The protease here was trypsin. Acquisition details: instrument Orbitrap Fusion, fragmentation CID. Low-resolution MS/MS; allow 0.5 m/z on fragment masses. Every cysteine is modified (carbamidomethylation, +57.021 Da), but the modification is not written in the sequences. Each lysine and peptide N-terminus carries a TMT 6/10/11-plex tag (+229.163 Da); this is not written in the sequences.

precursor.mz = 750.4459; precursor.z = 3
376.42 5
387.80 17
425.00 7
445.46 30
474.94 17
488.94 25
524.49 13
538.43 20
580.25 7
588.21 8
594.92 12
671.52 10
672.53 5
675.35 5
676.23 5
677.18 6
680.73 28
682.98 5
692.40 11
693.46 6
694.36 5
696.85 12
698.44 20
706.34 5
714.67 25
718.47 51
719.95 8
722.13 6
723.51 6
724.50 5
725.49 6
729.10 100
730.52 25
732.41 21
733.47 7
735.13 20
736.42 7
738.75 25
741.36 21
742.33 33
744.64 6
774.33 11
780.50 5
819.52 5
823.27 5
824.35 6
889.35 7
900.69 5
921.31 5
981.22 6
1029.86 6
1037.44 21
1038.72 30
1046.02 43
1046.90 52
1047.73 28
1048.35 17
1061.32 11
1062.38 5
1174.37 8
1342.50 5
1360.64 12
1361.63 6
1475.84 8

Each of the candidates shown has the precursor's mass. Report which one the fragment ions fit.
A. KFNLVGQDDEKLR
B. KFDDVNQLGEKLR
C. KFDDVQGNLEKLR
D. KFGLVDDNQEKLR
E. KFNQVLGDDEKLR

Which one? E, KFNQVLGDDEKLR.

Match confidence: 99%
Peak identities:
445.46 → y5²⁺
680.73 → b8²⁺
488.94 → b4²⁺
738.75 → b9²⁺
538.43 → b5²⁺
387.80 → y4²⁺
1360.64 → b8
594.92 → b6²⁺
692.40 → y10-H2O²⁺ or b12³⁺
774.33 → y4
1475.84 → b9
889.35 → y5
425.00 → b3²⁺
1361.63 → b8 M+1
744.64 → prec-H2O³⁺